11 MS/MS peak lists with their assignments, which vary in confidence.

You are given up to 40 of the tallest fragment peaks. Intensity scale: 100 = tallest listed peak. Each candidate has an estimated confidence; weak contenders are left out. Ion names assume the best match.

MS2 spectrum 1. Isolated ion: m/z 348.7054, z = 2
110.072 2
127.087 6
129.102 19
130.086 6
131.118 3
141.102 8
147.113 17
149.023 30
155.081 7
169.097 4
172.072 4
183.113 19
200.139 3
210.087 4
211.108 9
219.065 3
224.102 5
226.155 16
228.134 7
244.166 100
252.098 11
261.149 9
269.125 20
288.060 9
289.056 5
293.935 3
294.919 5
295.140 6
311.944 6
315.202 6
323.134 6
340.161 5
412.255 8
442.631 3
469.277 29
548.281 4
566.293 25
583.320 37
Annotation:
  127.087 int(GP-CO)
  129.102 y(1)-H2O
  130.086 y(1)-NH3
  141.102 int(PA-CO)
  147.113 y(1)
  155.081 int(GP)
  169.097 int(PA)
  172.072 int(NG)
  200.139 a(2)
  211.108 b(2)-NH3
  226.155 y(2)-H2O
  228.134 b(2)
  244.166 y(2)
  269.125 int(NGP)
  315.202 y(3)
  340.161 int(NGPA)
  412.255 y(4)
  469.277 y(5)
  566.293 y(6)-NH3
  583.320 y(6)
Sequence: INGPAPK, 0.99

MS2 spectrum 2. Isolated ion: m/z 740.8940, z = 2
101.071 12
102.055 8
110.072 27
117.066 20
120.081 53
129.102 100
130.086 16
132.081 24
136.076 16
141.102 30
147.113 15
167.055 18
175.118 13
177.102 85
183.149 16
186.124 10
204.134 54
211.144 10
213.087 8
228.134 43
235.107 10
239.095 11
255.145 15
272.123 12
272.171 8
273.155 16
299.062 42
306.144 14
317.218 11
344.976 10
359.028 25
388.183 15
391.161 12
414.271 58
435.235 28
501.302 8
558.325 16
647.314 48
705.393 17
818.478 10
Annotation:
  101.071 immonium Q
  117.066 a(1)
  120.081 immonium F
  129.102 y(1)-H2O
  130.086 y(1)-NH3
  147.113 y(1)
  186.124 y(2)-H2O
  204.134 y(2)
  255.145 b(2)-H2O
  273.155 b(2)
  317.218 y(3)
  388.183 b(3)
  391.161 int(DFQ)
  414.271 y(4)
  501.302 y(5)
  558.325 y(6)
  705.393 y(7)
  818.478 y(8)
Sequence: [+57.0215]-SKDFQLFGSPLGK, 0.75; alternatively another sequence or form, 0.25

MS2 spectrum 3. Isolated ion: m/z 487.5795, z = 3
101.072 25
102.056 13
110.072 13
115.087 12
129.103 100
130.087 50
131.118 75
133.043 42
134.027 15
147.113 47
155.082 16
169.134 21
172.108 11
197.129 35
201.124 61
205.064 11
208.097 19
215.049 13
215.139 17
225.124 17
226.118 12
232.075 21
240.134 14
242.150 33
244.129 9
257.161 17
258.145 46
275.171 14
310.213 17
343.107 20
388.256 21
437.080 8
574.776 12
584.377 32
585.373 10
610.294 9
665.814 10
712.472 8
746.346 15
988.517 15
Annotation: none made
Sequence: unknown

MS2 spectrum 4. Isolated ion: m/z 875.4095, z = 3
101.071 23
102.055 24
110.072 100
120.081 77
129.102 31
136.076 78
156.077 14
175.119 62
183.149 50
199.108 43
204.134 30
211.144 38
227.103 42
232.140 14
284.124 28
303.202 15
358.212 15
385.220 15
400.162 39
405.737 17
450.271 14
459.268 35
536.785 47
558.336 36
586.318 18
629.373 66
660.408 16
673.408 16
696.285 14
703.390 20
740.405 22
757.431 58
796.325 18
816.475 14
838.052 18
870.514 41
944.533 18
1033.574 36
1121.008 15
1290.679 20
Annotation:
  101.071 immonium Q
  102.055 immonium E
  136.076 immonium Y
  175.119 y(1)
  183.149 a(2)
  199.108 int(PE-CO)
  211.144 b(2)
  227.103 int(PE)
  284.124 int(PEG)
  385.220 y(3)-NH3
  459.268 y(4)
  558.336 y(5)
  629.373 y(6)
  740.405 y(7)-NH3
  757.431 y(7)
  870.514 y(8)
  1033.574 y(9)
  1290.679 y(12)
Sequence: LPEGTTYEEYLGAEYLQAVGNIR with a calcium ion in place of two protons (+37.947 Da); the site is not settled, 0.40; alternatively another sequence or form, 0.60

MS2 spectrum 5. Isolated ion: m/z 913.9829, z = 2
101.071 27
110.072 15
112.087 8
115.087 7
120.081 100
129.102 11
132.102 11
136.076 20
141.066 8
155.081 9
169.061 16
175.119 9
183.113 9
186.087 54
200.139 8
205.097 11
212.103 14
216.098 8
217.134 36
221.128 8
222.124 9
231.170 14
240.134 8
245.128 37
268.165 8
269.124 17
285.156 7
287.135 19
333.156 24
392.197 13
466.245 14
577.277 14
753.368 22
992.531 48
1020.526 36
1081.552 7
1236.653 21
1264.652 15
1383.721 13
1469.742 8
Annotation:
  101.071 immonium Q
  112.087 immonium R-NH3
  120.081 immonium F
  132.102 y(1)
  136.076 immonium Y
  155.081 int(PG)
  169.061 b(2)-NH3
  186.087 b(2)
  205.097 int(FG)
  216.098 int(NT)
  217.134 int(PF-CO)
  231.170 y(2)
  245.128 int(PF)
  268.165 int(PGL)
  269.124 b(3)-H2O
  285.156 int(GQV)
  287.135 b(3)
  333.156 int(FGQ)
  392.197 int(PFF)
  577.277 int(PFFGQ)
  753.368 b(6)
  992.531 a(9)
  1020.526 b(9)
  1236.653 a(11)
  1264.652 b(11)
Sequence: ANTFYRPGLPFFGQVL, 0.90

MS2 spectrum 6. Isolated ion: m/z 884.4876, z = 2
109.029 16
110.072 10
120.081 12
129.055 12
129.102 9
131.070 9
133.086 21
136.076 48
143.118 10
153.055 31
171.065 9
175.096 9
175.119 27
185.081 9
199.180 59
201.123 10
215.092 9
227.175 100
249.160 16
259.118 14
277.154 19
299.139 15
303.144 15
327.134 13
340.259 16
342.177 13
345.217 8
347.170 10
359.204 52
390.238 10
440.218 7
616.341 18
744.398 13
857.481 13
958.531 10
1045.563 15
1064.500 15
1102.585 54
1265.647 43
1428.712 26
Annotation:
  136.076 immonium Y
  175.119 y(1)
  199.180 a(2)
  227.175 b(2)
  249.160 int(IY-CO)
  277.154 int(IY)
  299.139 int(YY-CO)
  327.134 int(YY)
  340.259 b(3)
  342.177 y(3)-NH3
  359.204 y(3)
  390.238 int(LIY)
  440.218 int(IYY)
  616.341 y(6)
  744.398 y(7)
  857.481 y(8)
  958.531 y(9)
  1045.563 y(10)
  1102.585 y(11)
  1265.647 y(12)
  1428.712 y(13)
Sequence: LLIYYGSTLQSGIPSR, 0.75; alternatively another sequence or form, 0.25

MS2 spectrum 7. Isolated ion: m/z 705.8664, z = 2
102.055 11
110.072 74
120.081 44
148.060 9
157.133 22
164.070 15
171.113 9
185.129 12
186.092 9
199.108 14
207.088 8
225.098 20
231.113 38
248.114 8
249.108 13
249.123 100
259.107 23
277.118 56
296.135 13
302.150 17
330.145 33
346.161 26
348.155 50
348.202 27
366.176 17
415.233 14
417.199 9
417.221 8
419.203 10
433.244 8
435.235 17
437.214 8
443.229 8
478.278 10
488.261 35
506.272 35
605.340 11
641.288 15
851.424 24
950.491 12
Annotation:
  102.055 a(1)
  110.072 immonium H
  120.081 immonium F
  148.060 y(1)
  157.133 int(AI-CO)
  171.113 int(PT-CO)
  185.129 int(AI)
  199.108 int(PT)
  207.088 int(HS-H2O)
  225.098 int(HS)
  249.108 y(2)
  249.123 a(2)
  259.107 b(2)-H2O
  277.118 b(2)
  296.135 int(HSA)
  330.145 b(3)-H2O
  346.161 y(3)
  348.155 b(3)
  348.202 int(PLH)
  417.199 y(4)
  435.235 int(PLHS)
  443.229 b(4)-H2O
  506.272 int(PLHSA)
  641.288 y(6)
  851.424 y(8)
  950.491 y(9)
Sequence: EFAIVPLHSAPTE, 0.99

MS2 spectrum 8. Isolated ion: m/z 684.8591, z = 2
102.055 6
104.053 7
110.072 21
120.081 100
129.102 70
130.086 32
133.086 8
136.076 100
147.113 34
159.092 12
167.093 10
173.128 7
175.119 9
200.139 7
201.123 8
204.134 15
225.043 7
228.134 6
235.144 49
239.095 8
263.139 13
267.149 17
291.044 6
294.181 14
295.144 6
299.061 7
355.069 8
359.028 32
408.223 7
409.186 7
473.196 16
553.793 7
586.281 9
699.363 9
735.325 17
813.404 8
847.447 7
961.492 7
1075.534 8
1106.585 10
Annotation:
  104.053 immonium M
  110.072 immonium H
  120.081 immonium F
  129.102 y(1)-H2O
  130.086 y(1)-NH3
  136.076 immonium Y
  147.113 y(1)
  200.139 int(IN-CO)
  228.134 int(IN)
  235.144 a(2)
  263.139 b(2)
  294.181 y(2)
  408.223 y(3)
  473.196 int(MFH[+57.0215])
  553.793 y(8)^2
  586.281 int(MFH[+57.0215]L)
  735.325 b(5)
  961.492 b(7)
  1075.534 b(8)
  1106.585 y(8)
Sequence: YVMFH[+57.0215]LINFK, 0.45; alternatively YVM[+57.0215]FHLINFK, 0.25; alternatively another sequence or form, 0.30
The fragments leave the site open.

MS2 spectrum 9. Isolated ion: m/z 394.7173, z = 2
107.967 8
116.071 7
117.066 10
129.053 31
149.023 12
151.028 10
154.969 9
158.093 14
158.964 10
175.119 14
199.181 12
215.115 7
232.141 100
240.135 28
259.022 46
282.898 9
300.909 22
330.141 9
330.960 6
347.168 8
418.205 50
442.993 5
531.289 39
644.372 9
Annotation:
  117.066 a(2)
  158.093 y(1)-NH3
  175.119 y(1)
  215.115 y(2)-NH3
  232.141 y(2)
  240.135 b(3)-H2O
  330.141 y(3)-NH3
  347.168 y(3)
  418.205 y(4)
  531.289 y(5)
  644.372 y(6)
Sequence: GSLLADGR, 0.99

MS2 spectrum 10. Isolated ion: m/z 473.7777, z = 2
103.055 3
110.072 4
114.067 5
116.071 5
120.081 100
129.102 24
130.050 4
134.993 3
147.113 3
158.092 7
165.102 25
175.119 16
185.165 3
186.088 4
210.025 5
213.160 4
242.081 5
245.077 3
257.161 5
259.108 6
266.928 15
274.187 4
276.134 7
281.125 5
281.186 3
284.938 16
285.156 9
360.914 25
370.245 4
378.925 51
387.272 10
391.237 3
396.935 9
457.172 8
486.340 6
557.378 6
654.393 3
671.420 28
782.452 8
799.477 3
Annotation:
  120.081 immonium F
  158.092 y(1)-NH3
  175.119 y(1)
  185.165 int(VL-CO)
  186.088 int(NA)
  213.160 int(VL)
  257.161 y(2)-NH3
  259.108 b(2)-NH3
  274.187 y(2)
  276.134 b(2)
  285.156 int(NAV)
  370.245 y(3)-NH3
  387.272 y(3)
  486.340 y(4)
  557.378 y(5)
  654.393 y(6)-NH3
  671.420 y(6)
  782.452 y(7)-NH3
  799.477 y(7)
Sequence: FQNAVLVR, 0.99

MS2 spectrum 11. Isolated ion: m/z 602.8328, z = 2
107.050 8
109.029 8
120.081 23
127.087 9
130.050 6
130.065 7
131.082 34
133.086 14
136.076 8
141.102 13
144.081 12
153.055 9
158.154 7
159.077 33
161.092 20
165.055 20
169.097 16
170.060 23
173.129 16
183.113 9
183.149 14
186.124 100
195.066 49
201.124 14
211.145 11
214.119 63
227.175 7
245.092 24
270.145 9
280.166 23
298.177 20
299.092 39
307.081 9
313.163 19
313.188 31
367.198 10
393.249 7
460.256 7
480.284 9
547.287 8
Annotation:
  120.081 immonium F
  161.092 y(2)
  186.124 a(2)
  214.119 b(2)
  280.166 int(SPL-H2O)
  298.177 int(SPL)
  313.188 b(3)
  460.256 b(4)
  547.287 b(5)
Sequence: NVVFSPLSISAA, 0.75; alternatively another sequence or form, 0.25

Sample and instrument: Sampled organism(s): Rattus norvegicus. The study defines the protein composition of scent marks deposited by female rats and compares it with voided urine and clitoral gland extracts to identify the tissue origin of scent proteins. Samples come from Brown Norway and Wistar Han laboratory females and from wild-caught females, and were analysed by label-free quantitative proteomics. Protease: trypsin.